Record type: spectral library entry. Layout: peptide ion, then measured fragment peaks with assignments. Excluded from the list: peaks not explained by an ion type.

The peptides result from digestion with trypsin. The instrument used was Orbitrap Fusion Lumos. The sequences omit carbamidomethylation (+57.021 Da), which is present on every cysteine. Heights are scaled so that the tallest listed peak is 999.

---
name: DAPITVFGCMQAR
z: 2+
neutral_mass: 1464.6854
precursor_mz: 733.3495
x: [159.076, 175.119, 183.149, 187.071, 211.144, 215.138, 246.155, 266.113, 284.123, 294.181, 312.191, 365.126, 369.214, 374.215, 397.208, 411.259, 480.245, 498.258, 505.254, 579.313, 665.281, 705.278, 722.305, 852.351, 869.373, 968.441, 1051.474, 1069.489, 1182.570, 1261.624, 1279.629]
I: [33, 56, 351, 26, 141, 27, 22, 20, 189, 243, 201, 27, 25, 20, 19, 30, 62, 24, 37, 47, 82, 19, 440, 37, 999, 419, 26, 946, 152, 48, 86]
ann: ["a2+", "y1+", "internal PI-CO", "b2+", "internal PI", "internal IT", "y2+", "b3-H2O+", "b3+", "internal PIT-H2O", "internal PIT", "internal FGC", "a4+", "y3+", "b4+", "internal PITV", "b5-H2O+", "b5+", "y4+", "b6-H2O+", "y5+", "y6-NH3+", "y6+", "y7-NH3+", "y7+", "y8+", "y9-H2O+", "y9+", "y10+", "y11-H2O+", "y11+"]
Confidence: near certain